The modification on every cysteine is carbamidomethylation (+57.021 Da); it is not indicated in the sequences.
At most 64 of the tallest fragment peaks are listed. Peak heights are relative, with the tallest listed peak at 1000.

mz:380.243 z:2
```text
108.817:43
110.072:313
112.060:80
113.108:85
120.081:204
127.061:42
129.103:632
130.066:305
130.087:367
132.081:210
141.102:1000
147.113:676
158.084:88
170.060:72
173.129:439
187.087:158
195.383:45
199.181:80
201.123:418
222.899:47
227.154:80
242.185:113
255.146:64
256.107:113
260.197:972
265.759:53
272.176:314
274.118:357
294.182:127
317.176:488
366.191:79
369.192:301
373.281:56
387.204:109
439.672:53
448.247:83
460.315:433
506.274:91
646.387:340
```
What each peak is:
* 129.103 = y1-18
* 130.087 = y1-17
* 147.113 = y1
* 242.185 = y2-18
* 260.197 = y2
* 272.176 = a3
* 369.192 = b4-18
* 373.281 = y3
* 460.315 = y4
Suggested sequence: KNGSIIK
Probability correct: 0.90
Chemical formula: C33H62N10O10; Calculated monoisotopic mass: 758.4650 Da; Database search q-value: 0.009; Residues the ladder does not order: K1-G3

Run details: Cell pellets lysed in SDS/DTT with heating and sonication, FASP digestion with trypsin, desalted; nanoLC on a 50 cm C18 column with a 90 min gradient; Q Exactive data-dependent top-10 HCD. The sample: organism: Treponema pedis; material: cell pellet. The peptides come from proteins digested with trypsin. Tandem mass spectra were obtained on Q Exactive.